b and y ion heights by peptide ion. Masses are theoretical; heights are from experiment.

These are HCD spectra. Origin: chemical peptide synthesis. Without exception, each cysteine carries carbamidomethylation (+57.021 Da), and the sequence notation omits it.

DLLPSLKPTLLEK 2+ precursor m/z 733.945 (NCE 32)
    147.113 | 700 [y1]
    229.118 | 6201 [b2]
    276.155 | 700 [y2]
    342.202 | 800 [b3]
    389.239 | 400 [y3]
    514.821 | 600 [y9 2+]
    563.348 | 9999 [y10 2+]
    619.890 | 1600 [y11 2+]
    676.432 | 200 [y12 2+]
    700.424 | 3601 [y6]
    828.519 | 900 [y7]
    941.603 | 600 [y8]
    1028.635 | 1000 [y9]
    1078.651 | 200 [b10]
    1125.688 | 7900 [y10]
    1238.772 | 200 [y11]
    1320.777 | 100 [b12]

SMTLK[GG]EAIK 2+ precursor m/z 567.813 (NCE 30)
    147.113 | 2400 [y1]
    219.080 | 3401 [b2]
    260.197 | 900 [y2]
    320.127 | 1800 [b3]
    331.234 | 900 [y3]
    408.253 | 500 [y6 2+]
    458.777 | 2400 [y7 2+]
    460.277 | 1800 [y4]
    524.297 | 800 [y8 2+]
    675.349 | 400 [b5]
    702.414 | 5097 [y5]
    815.499 | 3999 [y6]
    875.429 | 400 [b7]
    916.546 | 9999 [y7]
    988.513 | 400 [b8]

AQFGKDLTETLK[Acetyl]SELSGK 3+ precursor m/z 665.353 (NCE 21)
    147.113 | 500 [y1]
    200.103 | 5497 [b2]
    204.134 | 1899 [y2]
    291.166 | 3200 [y3]
    347.171 | 800 [b3]
    395.719 | 2099 [y7 2+]
    404.193 | 100 [b4]
    404.250 | 1300 [y4]
    431.227 | 600 [b8 2+]
    452.261 | 1400 [y8 2+]
    495.748 | 1400 [b9 2+]
    502.785 | 2900 [y9 2+]
    532.288 | 700 [b5]
    533.293 | 1899 [y5]
    546.272 | 3100 [b10 2+]
    567.306 | 1700 [y10 2+]
    602.814 | 900 [b11 2+]
    617.830 | 300 [y11 2+]
    620.325 | 9999 [y6]
    674.372 | 400 [y12 2+]
    687.867 | 3200 [b12 2+]
    731.383 | 1200 [b13 2+]
    731.885 | 700 [y13 2+]
    760.399 | 1000 [b7]
    790.430 | 9901 [y7]
    795.904 | 700 [b14 2+]
    824.444 | 1700 [y15 2+]
    852.446 | 1100 [b15 2+]
    861.446 | 1200 [b8]
    895.962 | 500 [b16 2+]
    897.978 | 9701 [y16 2+]
    903.515 | 2400 [y8]
    990.489 | 3000 [b9]
    1004.562 | 1800 [y9]
    1091.537 | 1700 [b10]
    1133.605 | 1700 [y10]
    1204.621 | 1200 [b11]

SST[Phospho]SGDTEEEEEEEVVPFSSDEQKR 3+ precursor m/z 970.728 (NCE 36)
    175.071 | 200 [b2]
    175.119 | 500 [y1]
    303.214 | 100 [y2]
    425.207 | 100 [y7 2+]
    431.272 | 400 [y3]
    498.741 | 300 [y8 2+]
    547.267 | 1899 [y9 2+]
    560.315 | 1000 [y4]
    596.801 | 200 [y10 2+]
    675.342 | 300 [y5]
    762.374 | 600 [y6]
    849.406 | 2099 [y7]
    996.474 | 1400 [y8]
    1093.527 | 9999 [y9]
    1103.341 | 200 [b10]
    1192.596 | 1300 [y10]
    1232.384 | 100 [b11]
    1291.664 | 400 [y11]
    1361.426 | 100 [b12]
    1420.707 | 200 [y12]
    1549.749 | 100 [y13]

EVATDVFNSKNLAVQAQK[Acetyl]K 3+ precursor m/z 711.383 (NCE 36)
    147.113 | 2500 [y1]
    229.118 | 6098 [b2]
    300.155 | 900 [b3]
    317.218 | 9999 [y2]
    445.277 | 2600 [y3]
    516.314 | 8197 [y4]
    644.373 | 6899 [y5]
    685.891 | 1899 [y12 2+]
    743.441 | 7099 [y6]
    759.425 | 3000 [y13 2+]
    808.960 | 1100 [y14 2+]
    814.478 | 7797 [y7]
    866.473 | 1300 [y15 2+]
    916.997 | 1200 [y16 2+]
    927.562 | 3000 [y8]
    952.515 | 2600 [y17 2+]
    1041.605 | 4499 [y9]
    1256.732 | 1100 [y11]
    1370.775 | 1300 [y12]

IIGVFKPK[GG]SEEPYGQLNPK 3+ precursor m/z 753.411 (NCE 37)
    147.113 | 3000 [y1]
    227.175 | 7099 [b2]
    244.166 | 9398 [y2]
    284.197 | 4599 [b3]
    358.208 | 3798 [y3]
    471.293 | 1500 [y4]
    656.373 | 3501 [y6]
    800.902 | 5400 [y13 2+]
    819.436 | 1700 [y7]
    864.949 | 2900 [y14 2+]
    916.489 | 9999 [y8]
    1016.529 | 2199 [y17 2+]
    1045.531 | 2199 [y9]
    1261.606 | 2800 [y11]
    1600.797 | 5800 [y13]

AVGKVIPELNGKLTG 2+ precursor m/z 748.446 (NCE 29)
    171.113 | 893 [b2]
    177.087 | 357 [y2]
    228.134 | 357 [b3]
    290.171 | 536 [y3]
    356.229 | 2322 [b4]
    418.266 | 357 [y4]
    455.298 | 4643 [b5]
    475.287 | 536 [y5]
    568.382 | 8212 [b6]
    589.330 | 536 [y6]
    660.406 | 2678 [b13 2+]
    663.393 | 1428 [y13 2+]
    702.414 | 893 [y7]
    710.930 | 1428 [b14 2+]
    794.477 | 536 [b8]
    907.561 | 714 [b9]
    928.510 | 9999 [y9]
    1021.604 | 714 [b10]
    1041.594 | 2322 [y10]
    1078.625 | 714 [b11]
    1140.662 | 1428 [y11]
    1325.779 | 357 [y13]

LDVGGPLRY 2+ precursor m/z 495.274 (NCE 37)
    182.081 | 400 [y1]
    229.118 | 3000 [b2]
    274.663 | 300 [y4 2+]
    338.182 | 300 [y2]
    451.266 | 200 [y3]
    548.319 | 1100 [y4]
    605.341 | 2300 [y5]
    662.362 | 9999 [y6]
    761.430 | 4699 [y7]
    876.457 | 3200 [y8]

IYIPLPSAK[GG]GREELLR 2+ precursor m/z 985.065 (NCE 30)
    175.119 | 2800 [y1]
    277.155 | 4899 [b2]
    390.239 | 600 [b3]
    401.287 | 1400 [y3]
    487.292 | 400 [b4]
    530.330 | 1200 [y4]
    600.376 | 300 [b5]
    659.372 | 400 [y5]
    685.381 | 1800 [y11 2+]
    790.449 | 9999 [y13 2+]
    846.991 | 2500 [y14 2+]
    928.523 | 1000 [y15 2+]
    1369.755 | 1000 [y11]
    1439.801 | 800 [b12]
    1568.843 | 800 [b13]
    1579.891 | 1400 [y13]
    1795.011 | 900 [b15]

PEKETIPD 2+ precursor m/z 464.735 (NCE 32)
    134.045 | 200 [y1]
    227.103 | 700 [b2]
    231.098 | 9999 [y2]
    355.198 | 900 [b3]
    484.240 | 600 [b4]
    585.288 | 900 [b5]
    698.372 | 1200 [b6]

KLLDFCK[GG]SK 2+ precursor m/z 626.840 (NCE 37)
    147.113 | 2454 [y1]
    234.145 | 1510 [y2]
    242.186 | 1510 [b2]
    355.270 | 943 [b3]
    470.297 | 943 [b4]
    476.283 | 4718 [y3]
    636.313 | 3963 [y4]
    777.396 | 566 [b6]
    783.382 | 6419 [y5]
    898.409 | 6985 [y6]
    1011.493 | 9999 [y7]
    1124.577 | 4907 [y8]

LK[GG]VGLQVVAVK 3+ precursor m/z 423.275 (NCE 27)
    147.113 | 2600 [y1]
    208.647 | 700 [y4 2+]
    246.181 | 2500 [y2]
    256.663 | 200 [b4 2+]
    258.181 | 400 [y5 2+]
    313.205 | 2600 [b5 2+]
    317.218 | 5200 [y3]
    322.211 | 700 [y6 2+]
    356.229 | 1400 [b2]
    377.235 | 1100 [b6 2+]
    416.287 | 8500 [y4]
    426.769 | 400 [b7 2+]
    455.298 | 900 [b3]
    456.797 | 200 [y9 2+]
    512.319 | 3798 [b4]
    515.355 | 9999 [y5]
    577.866 | 300 [y10 2+]
    625.403 | 6498 [b5]
    643.414 | 3200 [y6]
    753.462 | 4099 [b6]
    756.498 | 300 [y7]
    813.519 | 500 [y8]
    852.530 | 1000 [b7]
    912.588 | 300 [y9]